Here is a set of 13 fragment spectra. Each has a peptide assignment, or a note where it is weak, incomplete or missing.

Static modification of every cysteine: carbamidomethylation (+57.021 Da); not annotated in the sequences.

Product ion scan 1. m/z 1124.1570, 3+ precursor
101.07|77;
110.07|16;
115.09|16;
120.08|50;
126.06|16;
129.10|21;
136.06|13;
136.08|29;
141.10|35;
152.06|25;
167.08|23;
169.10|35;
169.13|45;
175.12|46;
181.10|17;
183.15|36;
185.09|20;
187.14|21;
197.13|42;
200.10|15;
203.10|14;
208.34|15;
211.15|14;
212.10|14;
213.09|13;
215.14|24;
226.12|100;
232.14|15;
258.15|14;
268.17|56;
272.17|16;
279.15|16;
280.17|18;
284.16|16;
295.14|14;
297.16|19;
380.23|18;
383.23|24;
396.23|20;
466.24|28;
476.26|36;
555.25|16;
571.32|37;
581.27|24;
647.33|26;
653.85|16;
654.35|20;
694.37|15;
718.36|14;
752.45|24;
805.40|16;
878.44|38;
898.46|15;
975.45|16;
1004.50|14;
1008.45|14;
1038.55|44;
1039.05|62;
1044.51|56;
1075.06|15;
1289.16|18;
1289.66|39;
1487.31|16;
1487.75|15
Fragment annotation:
175.12: y1
466.24: y3
581.27: y4
878.44: y7
226.12: b3
1044.51: y9-H3PO4
101.07: a2
120.08: imm F
136.08: imm Y
Potential peptides: {"GAPPMNNYYPAGMPAGFGGFQTPS[+79.9663]PSIDQYR with an M+2 precursor": "low"}

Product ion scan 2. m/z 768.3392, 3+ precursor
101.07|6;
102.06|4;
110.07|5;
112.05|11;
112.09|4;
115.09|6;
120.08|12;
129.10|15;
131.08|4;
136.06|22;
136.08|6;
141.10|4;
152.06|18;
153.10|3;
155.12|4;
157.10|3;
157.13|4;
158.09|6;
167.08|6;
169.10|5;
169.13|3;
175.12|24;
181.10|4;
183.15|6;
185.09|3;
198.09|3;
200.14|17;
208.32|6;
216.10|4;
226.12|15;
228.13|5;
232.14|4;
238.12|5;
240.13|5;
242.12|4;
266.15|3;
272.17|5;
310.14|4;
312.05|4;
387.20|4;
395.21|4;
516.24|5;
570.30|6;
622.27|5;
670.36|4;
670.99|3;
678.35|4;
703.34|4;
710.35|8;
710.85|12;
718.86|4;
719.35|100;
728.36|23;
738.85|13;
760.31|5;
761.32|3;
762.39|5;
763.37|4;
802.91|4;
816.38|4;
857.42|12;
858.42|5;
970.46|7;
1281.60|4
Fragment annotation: none
Potential peptides: no confident match

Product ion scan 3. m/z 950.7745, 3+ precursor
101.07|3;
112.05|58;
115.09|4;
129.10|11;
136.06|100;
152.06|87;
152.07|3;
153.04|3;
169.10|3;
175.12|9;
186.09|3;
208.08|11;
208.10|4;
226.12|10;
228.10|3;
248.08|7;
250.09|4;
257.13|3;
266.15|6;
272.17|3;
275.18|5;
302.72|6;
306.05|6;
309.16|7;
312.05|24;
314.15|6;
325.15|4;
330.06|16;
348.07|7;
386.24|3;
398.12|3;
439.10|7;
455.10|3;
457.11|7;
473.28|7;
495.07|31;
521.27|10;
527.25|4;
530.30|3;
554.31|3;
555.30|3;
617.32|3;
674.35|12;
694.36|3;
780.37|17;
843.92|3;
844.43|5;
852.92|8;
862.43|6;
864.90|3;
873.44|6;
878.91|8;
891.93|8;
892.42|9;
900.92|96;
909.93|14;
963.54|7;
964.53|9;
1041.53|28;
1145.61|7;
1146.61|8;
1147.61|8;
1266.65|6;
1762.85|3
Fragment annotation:
275.18: y3
473.28: y5
530.30: y6
617.32: y7
674.35: y8
873.44: y10
1041.53: y12
521.27: y12^2
1266.65: y14
186.09: b2
314.15: b3
527.25: b6
129.10: y1-H2O
101.07: imm Q
Potential peptides: {"GQQAAAVSASASASGSAT[+79.9663]PQPAAQGSGPTGAK with an M+1 precursor": "low", "GQQAAAVS[+79.9663]ASASASGSATPQPAAQGSGPTGAK with an M+1 precursor": "very low", "GQQAAAVSAS[+79.9663]ASASGSATPQPAAQGSGPTGAK with an M+1 precursor": "very low", "GQQAAAVSASAS[+79.9663]ASGSATPQPAAQGSGPTGAK with an M+1 precursor": "very low"}

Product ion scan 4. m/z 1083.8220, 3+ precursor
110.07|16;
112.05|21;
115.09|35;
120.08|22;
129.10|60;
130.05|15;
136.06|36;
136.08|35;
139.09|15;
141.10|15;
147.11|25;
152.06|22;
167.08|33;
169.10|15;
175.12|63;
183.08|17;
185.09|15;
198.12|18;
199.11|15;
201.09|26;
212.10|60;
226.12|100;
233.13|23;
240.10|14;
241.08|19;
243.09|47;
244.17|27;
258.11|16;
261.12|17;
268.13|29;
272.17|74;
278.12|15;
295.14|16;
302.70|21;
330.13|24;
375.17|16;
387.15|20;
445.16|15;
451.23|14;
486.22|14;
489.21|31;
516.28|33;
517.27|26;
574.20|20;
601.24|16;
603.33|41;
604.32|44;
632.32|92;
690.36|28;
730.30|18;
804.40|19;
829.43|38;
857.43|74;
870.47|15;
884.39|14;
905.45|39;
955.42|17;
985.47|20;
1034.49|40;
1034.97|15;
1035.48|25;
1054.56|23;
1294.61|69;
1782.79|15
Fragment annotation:
175.12: y1
272.17: y2
603.33: y5
690.36: y6
804.40: y7
905.45: y8
1034.49: y9
1294.61: y11
1782.79: y15
330.13: b5^2
730.30: b6
632.32: b6-H3PO4
857.43: b9-H3PO4
226.12: APG internal
375.17: PNY internal
451.23: PGAPQ internal
489.21: PNYN internal
136.08: imm Y
Potential peptides: {"TAS[+79.9663]RYAPGAPQPSTPNYNPYETNSPYAPR with an M+2 precursor": "low", "T[+79.9663]ASRYAPGAPQPSTPNYNPYETNSPYAPR with an M+2 precursor": "very low", "TAS[+79.9663]RYAPGAPQPSTPNYN[+0.9840]PYETNSPYAPR with an M+1 precursor": "very low", "TAS[+79.9663]RYAPGAPQPSTPN[+0.9840]YNPYETNSPYAPR with an M+1 precursor": "very low"}

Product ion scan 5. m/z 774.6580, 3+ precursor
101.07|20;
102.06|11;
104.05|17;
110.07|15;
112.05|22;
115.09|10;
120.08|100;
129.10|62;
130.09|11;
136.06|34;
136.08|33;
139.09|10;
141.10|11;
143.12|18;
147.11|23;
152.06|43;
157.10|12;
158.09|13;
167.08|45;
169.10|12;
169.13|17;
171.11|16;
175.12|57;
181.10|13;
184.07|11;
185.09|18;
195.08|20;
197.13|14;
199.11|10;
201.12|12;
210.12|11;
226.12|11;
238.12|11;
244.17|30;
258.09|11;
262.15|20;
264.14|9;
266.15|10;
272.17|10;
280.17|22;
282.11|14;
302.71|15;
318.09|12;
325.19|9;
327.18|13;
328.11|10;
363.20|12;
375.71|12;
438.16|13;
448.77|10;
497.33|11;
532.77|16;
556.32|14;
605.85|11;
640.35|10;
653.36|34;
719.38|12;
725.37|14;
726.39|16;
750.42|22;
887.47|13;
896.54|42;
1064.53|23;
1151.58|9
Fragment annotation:
147.11: y1
244.17: y2
653.36: y6
327.18: y6^2
750.42: y7
375.71: y7^2
129.10: y1-H2O
130.09: y1-NH3
1151.58: y11-H3PO4
264.14: a3
101.07: imm Q
120.08: imm F
Potential peptides: {"SGFGDDGFGSGSQFGS[+79.9663]PPPSQPK with an M+2 precursor": "low", "S[+79.9663]GFGDDGFGSGSQFGSPPPSQPK with an M+2 precursor": "very low", "SGFGDDGFGSGS[+79.9663]QFGSPPPSQPK with an M+2 precursor": "very low", "SGFGDDGFGS[+79.9663]GSQFGSPPPSQPK with an M+2 precursor": "very low"}

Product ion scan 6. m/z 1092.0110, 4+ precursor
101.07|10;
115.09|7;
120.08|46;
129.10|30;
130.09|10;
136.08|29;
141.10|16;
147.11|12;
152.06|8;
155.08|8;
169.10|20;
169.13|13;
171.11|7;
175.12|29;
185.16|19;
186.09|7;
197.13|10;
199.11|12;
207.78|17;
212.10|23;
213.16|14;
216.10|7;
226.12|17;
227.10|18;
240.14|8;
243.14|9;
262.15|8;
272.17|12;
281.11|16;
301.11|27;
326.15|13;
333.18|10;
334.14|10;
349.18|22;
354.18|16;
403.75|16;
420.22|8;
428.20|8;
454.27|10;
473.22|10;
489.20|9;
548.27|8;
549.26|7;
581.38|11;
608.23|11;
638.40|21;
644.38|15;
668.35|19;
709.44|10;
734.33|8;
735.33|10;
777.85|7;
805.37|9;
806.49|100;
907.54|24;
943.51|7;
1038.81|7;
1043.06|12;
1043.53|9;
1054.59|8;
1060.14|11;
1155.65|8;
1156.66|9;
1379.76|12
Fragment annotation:
175.12: y1
581.38: y5
638.40: y6
709.44: y7
806.49: y8
403.75: y8^2
907.54: y9
454.27: y9^2
1054.59: y10
1379.76: y13
334.14: b3-H2O
735.33: b13-H2O^2
226.12: PAG internal
326.15: PNN internal
354.18: PQQ internal
473.22: PNNF internal
101.07: imm Q
120.08: imm F
136.08: imm Y
Potential peptides: {"TSYYEPQQYGAAKPYNS[+79.9663]PEGAYNGPVAPNNFTPAGPPVIR with an M+2 precursor": "very low", "TSYYEPQQY[+79.9663]GAAKPYNSPEGAYNGPVAPNNFTPAGPPVIR with an M+2 precursor": "very low", "TS[+79.9663]YYEPQQYGAAKPYNSPEGAYNGPVAPNNFTPAGPPVIR with an M+2 precursor": "very low", "TSYYEPQQYGAAKPY[+79.9663]NSPEGAYNGPVAPNNFTPAGPPVIR with an M+2 precursor": "very low"}

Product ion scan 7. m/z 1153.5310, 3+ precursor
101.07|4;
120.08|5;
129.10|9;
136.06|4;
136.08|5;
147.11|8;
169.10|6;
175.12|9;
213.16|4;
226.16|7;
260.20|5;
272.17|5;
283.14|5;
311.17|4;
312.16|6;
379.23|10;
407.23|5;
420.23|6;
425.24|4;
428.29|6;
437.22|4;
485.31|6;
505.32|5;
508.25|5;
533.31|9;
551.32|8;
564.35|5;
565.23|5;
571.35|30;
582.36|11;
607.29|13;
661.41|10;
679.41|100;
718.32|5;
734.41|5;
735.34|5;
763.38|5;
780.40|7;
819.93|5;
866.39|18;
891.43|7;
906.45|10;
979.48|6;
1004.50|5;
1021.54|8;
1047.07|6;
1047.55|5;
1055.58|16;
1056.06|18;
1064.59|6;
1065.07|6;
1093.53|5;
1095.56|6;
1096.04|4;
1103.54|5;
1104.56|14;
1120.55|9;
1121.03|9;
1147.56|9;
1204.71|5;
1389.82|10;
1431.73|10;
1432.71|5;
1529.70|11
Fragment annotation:
147.11: y1
607.29: y6
735.34: y7
866.39: y8
979.48: y9
1147.56: y11
129.10: y1-H2O
718.32: y7-NH3
311.17: b3-H2O
312.16: b3-NH3
425.24: b4-NH3
780.40: b8-H2O
1021.54: b10-H2O
101.07: a1
Potential peptides: {"QLSIGNGQQIPGPGQASQTS[+79.9663]LS[+79.9663]PAIMQGGSQMK with an M+2 precursor": "very low", "QLSIGNGQQIPGPGQAS[+79.9663]QTSLS[+79.9663]PAIMQGGSQMK with an M+2 precursor": "very low", "QLS[+79.9663]IGNGQQIPGPGQASQTSLS[+79.9663]PAIMQGGSQMK with an M+2 precursor": "very low", "QLSIGNGQQIPGPGQASQT[+79.9663]SLS[+79.9663]PAIMQGGSQMK with an M+2 precursor": "very low"}

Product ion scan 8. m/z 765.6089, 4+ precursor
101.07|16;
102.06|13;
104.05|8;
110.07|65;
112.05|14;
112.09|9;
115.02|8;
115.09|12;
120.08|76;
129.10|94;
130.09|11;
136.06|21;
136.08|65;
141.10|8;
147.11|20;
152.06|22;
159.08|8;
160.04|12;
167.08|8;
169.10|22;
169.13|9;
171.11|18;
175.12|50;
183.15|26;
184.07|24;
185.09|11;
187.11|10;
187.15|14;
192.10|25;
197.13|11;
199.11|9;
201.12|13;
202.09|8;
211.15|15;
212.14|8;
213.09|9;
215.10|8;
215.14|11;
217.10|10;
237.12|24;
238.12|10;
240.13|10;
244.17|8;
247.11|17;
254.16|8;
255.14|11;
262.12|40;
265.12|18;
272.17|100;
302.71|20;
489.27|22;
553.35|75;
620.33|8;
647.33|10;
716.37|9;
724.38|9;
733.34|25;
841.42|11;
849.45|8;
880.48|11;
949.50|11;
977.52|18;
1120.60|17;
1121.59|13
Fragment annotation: none
Potential peptides: not identified

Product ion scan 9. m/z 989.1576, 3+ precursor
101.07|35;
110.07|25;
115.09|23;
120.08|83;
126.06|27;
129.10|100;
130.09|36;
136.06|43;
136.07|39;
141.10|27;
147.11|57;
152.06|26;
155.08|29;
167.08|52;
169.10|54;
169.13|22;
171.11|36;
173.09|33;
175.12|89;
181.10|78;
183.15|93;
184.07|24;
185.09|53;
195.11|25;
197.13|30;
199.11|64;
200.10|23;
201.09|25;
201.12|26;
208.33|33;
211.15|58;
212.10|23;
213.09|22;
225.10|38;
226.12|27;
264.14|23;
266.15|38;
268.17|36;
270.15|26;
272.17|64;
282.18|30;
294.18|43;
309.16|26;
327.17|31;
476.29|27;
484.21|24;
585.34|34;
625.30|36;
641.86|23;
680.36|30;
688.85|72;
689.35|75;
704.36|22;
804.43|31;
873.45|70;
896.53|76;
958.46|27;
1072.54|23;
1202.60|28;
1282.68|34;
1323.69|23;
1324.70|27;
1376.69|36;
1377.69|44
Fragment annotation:
147.11: y1
873.45: y9
1072.54: y11
1282.68: y13
201.09: b2
129.10: y1-H2O
130.09: y1-NH3
201.12: y2-NH3
173.09: a2
101.07: imm Q
Potential peptides: {"EATEAGVS[+79.9663]PPPALPTLAPIAQPNSAATNAK with an M+1 precursor": "low", "EAT[+79.9663]EAGVSPPPALPTLAPIAQPNSAATNAK with an M+1 precursor": "very low"}

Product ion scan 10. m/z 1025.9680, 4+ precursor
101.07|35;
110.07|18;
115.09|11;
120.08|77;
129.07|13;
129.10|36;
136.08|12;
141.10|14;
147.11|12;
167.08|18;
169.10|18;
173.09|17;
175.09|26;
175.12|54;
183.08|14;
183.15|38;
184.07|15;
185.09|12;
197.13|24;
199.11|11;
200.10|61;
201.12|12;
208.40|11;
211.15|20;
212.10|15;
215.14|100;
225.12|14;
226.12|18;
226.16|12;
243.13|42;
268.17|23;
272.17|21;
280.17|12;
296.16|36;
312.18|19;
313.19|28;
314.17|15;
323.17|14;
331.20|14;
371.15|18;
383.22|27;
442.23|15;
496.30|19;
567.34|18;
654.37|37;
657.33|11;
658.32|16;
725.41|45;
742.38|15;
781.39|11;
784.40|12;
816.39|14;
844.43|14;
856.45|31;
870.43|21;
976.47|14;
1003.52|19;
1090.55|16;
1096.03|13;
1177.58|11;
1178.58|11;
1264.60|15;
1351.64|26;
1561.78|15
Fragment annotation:
175.12: y1
312.18: y2
383.22: y3
496.30: y4
567.34: y5
654.37: y6
725.41: y7
856.45: y8
1003.52: y9
1090.55: y10
1177.58: y11
1264.60: y12
1351.64: y13
1561.78: y15
781.39: y15^2
243.13: b2
314.17: b3
442.23: b4
1096.03: y21-H3PO4^2
225.12: b2-H2O
296.16: b3-H2O
215.14: a2
167.08: SP-H2O internal
183.15: PI-CO internal
185.09: SP internal
199.11: PT internal
200.10: AQ internal
201.12: IS internal
211.15: PI internal
226.12: QP internal
313.19: IAQ internal
371.15: PTGD internal
101.07: imm Q
110.07: imm H
120.08: imm F
1178.58: y11+i
Potential peptides: {"EIAQPTGDKT[+79.9663]AAQFSVSPSTFQS[+79.9663]PISSSSFMASALAHR with an M+1 precursor": "very low", "EIAQPTGDKTAAQFSVS[+79.9663]PSTFQS[+79.9663]PISSSSFMASALAHR with an M+1 precursor": "very low", "EIAQPT[+79.9663]GDKTAAQFSVSPSTFQS[+79.9663]PISSSSFMASALAHR with an M+1 precursor": "very low", "EIAQPTGDKTAAQFS[+79.9663]VSPSTFQS[+79.9663]PISSSSFMASALAHR with an M+1 precursor": "very low"}

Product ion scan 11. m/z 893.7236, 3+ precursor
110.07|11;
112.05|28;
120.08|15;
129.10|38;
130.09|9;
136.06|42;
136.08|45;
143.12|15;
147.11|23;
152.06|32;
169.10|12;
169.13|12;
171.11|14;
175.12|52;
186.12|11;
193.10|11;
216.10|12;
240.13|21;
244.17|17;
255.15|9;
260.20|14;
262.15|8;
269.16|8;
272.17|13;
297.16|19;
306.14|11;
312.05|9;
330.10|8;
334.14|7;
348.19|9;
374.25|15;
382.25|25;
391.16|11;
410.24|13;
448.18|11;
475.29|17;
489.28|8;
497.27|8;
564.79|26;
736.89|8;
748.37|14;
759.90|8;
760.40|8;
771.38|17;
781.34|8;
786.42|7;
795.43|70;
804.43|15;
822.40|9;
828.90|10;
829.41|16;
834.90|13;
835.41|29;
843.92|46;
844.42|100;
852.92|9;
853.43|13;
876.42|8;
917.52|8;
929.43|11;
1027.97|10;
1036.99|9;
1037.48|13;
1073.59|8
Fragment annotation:
175.12: y1
374.25: y3
489.28: y4
760.40: y6
564.79: y10^2
171.11: b2
771.38: y15-H3PO4^2
828.90: y16-H3PO4^2
929.43: y18-H3PO4^2
1036.99: y20-H3PO4^2
240.13: b3-H3PO4
297.16: b4-H3PO4
410.24: b5-H3PO4
497.27: b6-H3PO4
143.12: a2
829.41: y16-H3PO4^2+i
Potential peptides: {"GLS[+79.9663]GLSQSNDASVSS[+79.9663]PAAERDDAKR with an M+1 precursor": "low", "GLS[+79.9663]GLSQSNDAS[+79.9663]VSSPAAERDDAKR with an M+1 precursor": "very low", "GLS[+79.9663]GLSQSNDASVS[+79.9663]SPAAERDDAKR with an M+1 precursor": "very low"}

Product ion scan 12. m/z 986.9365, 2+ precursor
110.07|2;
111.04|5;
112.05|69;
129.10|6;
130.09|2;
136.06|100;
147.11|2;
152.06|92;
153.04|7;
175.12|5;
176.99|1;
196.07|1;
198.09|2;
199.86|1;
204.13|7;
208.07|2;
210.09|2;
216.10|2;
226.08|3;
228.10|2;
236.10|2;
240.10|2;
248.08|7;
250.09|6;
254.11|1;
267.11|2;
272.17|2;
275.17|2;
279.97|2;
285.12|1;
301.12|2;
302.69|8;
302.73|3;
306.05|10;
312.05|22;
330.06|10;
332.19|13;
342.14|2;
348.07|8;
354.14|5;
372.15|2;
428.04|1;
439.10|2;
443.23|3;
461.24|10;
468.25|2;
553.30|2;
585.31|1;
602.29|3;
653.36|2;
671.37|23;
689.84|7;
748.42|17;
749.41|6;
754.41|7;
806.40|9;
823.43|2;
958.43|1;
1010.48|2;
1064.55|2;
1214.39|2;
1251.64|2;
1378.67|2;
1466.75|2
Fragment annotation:
147.11: y1
204.13: y2
275.17: y3
332.19: y4
461.24: y5
671.37: y7
129.10: y1-H2O
130.09: y1-NH3
443.23: y5-H2O
653.36: y7-H2O
754.41: y8-H3PO4
301.12: b4-H2O
372.15: b5-H2O
Potential peptides: {"GSSSAGGTSGNVAST[+79.9663]PIEGAGK with an M+1 precursor": "medium", "GSSSAGGTSGNVAS[+79.9663]TPIEGAGK with an M+1 precursor": "very low"}

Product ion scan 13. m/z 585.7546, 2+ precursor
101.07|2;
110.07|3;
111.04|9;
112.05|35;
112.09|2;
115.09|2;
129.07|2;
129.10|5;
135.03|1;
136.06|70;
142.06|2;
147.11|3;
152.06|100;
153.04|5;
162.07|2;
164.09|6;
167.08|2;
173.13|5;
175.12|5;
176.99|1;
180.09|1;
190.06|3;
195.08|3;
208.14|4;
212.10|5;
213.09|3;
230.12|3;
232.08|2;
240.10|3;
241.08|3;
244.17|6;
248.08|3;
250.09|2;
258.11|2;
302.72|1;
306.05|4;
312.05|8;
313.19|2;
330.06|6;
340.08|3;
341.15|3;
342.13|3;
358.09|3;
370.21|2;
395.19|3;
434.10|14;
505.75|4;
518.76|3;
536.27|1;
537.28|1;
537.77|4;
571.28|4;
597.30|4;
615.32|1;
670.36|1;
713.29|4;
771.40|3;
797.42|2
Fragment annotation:
147.11: y1
244.17: y2
713.29: y6
258.11: b2
129.10: y1-H2O
313.19: y3-H3PO4
615.32: y6-H3PO4
240.10: b2-H2O
241.08: b2-NH3
341.15: b3-H2O
342.13: b3-NH3
101.07: a1
230.12: a2
Potential peptides: {"QETVSNTS[+79.9663]PK": "low", "QETVS[+79.9663]NTSPK": "very low", "QETVSNT[+79.9663]SPK": "very low"}

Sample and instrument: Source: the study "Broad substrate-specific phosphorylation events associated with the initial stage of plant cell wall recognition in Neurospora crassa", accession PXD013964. The sample was sourced from Neurospora crassa. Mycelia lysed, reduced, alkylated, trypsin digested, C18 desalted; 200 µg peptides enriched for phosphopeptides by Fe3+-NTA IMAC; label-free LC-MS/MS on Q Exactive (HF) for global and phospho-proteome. Digestion: trypsin.